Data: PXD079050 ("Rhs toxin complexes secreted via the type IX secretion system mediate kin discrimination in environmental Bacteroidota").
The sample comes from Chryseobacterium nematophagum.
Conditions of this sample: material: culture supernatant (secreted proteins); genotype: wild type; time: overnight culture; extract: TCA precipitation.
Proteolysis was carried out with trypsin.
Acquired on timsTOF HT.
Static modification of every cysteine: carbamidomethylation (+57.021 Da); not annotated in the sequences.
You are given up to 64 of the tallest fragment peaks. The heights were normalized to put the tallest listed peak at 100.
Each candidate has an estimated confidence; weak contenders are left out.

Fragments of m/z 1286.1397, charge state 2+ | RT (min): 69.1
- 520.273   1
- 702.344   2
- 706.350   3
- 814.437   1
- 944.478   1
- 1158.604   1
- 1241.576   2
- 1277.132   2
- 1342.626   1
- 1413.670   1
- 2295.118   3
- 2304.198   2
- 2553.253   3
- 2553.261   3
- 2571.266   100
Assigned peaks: 520.273: y5, 702.344: b7, 706.350: y6, 944.478: b9, 1158.604: b11, 1241.576: y11, 1277.132: p-H2O++, 1342.626: y12, 1413.670: y13, 2295.118: y22, 2571.266: p
Call: YLGPN(deam)GVLQ(deam)TLATGSYDIWANTSK
Confidence in the match: 80%
Precursor neutral mass: 2570.265 Da